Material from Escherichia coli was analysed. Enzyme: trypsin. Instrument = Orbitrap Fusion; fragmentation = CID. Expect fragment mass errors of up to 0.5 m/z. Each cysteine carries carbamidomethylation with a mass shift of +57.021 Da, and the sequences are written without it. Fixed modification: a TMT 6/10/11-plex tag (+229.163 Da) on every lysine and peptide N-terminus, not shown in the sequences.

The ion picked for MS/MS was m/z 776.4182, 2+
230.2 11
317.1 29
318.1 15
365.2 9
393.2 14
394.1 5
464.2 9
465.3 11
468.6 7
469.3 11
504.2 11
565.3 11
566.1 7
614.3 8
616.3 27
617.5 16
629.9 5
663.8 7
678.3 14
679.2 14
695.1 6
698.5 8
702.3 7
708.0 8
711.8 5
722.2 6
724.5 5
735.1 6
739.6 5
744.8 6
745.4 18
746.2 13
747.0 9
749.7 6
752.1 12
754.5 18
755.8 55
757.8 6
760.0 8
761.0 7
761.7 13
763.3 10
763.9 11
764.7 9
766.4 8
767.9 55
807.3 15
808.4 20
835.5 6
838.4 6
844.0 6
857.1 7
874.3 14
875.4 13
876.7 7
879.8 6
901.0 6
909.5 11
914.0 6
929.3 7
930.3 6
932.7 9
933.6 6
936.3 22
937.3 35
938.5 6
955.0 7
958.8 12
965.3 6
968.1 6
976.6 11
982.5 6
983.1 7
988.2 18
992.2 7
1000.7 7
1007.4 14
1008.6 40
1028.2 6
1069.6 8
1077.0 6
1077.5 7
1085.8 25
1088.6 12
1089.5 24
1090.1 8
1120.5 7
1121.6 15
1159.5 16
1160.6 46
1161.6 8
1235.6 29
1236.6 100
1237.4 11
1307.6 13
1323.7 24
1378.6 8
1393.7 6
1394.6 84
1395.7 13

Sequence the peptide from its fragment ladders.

Precursor record: m/z 776.4182 | charge 2+ | neutral mass 1550.822 Da.

The y series goes from the C-terminus, and its starting value is water plus a proton (19.018):
y ion 317.1: +298.1 = a stretch of undetermined residues
y ion 616.3: +299.2 = maybe L/I + W; order not shown
y ion 745.4: +129.1 = E
y ion 874.3: +128.9 = E
y ion 1088.6: +214.3 = maybe D + V, or L/I + T; order not shown
y ion 1159.5: +70.9 = A
What is left from the last y ion to MH+: 392.3 = Y with the terminal +229.16

b ions, from the N-terminus, starting at a proton (1.007):
b1 393.2: +392.2 = Y with the terminal +229.16
b2 464.2: +71.0 = A
b3 565.3: +101.1 = T
b4 678.3: +113.0 = L/I
b5 807.3: +129.0 = E
b6 936.3: +129.0 = E
b7 1007.4: +71.1 = A
b8 1120.5: +113.1 = L/I
b9 1235.6: +115.1 = D
Subtracting water and the last b ion from MH+: 298.2 = a stretch of undetermined residues

So far the sequence reads YATLEEALD[gap 298.1], with masses in place of the unread parts. Any L could be I.

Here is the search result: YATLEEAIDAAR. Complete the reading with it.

298.1 = AAR (calculated 298.175)
Whole peptide: calculated 1550.814 Da, measured 1550.822.

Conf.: very high
Matched peaks: 317.1: y3, 365.2: a1, 393.2: b1, 394.1: b1 iso1, 464.2: b2, 565.3: b3, 616.3: y6, 678.3: b4, 745.4: y7, 807.3: b5, 874.3: y8, 936.3: b6, 1007.4: b7, 1088.6: y10, 1120.5: b8, 1159.5: y11, 1235.6: b9